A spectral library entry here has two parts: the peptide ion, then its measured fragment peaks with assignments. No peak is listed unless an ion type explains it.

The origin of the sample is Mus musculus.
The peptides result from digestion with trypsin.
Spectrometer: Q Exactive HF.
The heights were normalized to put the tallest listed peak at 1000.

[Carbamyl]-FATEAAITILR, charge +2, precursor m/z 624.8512
m/z 102.056 (I=34) <E immonium>
m/z 120.081 (I=665) <F immonium>
m/z 155.082 (I=85) <int AT-H2O>
m/z 163.087 (I=460) <a1+>
m/z 173.093 (I=33) <int AT>
m/z 175.119 (I=214) <y1+>
m/z 191.081 (I=418) <b1+>
m/z 203.104 (I=32) <int TE-CO>
m/z 215.141 (I=40) <int IT>
m/z 231.098 (I=85) <int TE>
m/z 262.118 (I=228) <b2+>
m/z 271.176 (I=43) <y2-NH3+>
m/z 288.203 (I=122) <y2+>
m/z 345.156 (I=210) <b3-H2O+>
m/z 363.163 (I=78) <b3+>
m/z 401.288 (I=51) <y3+>
m/z 474.198 (I=152) <b4-H2O+>
m/z 492.211 (I=43) <b4+>
m/z 502.334 (I=394) <y4+>
m/z 563.246 (I=38) <b5+>
m/z 615.416 (I=351) <y5+>
m/z 686.453 (I=546) <y6+>
m/z 757.494 (I=1000) <y7+>
m/z 886.538 (I=481) <y8+>
m/z 987.585 (I=298) <y9+>
m/z 1058.625 (I=180) <y10+>
Chance of being right: 0.90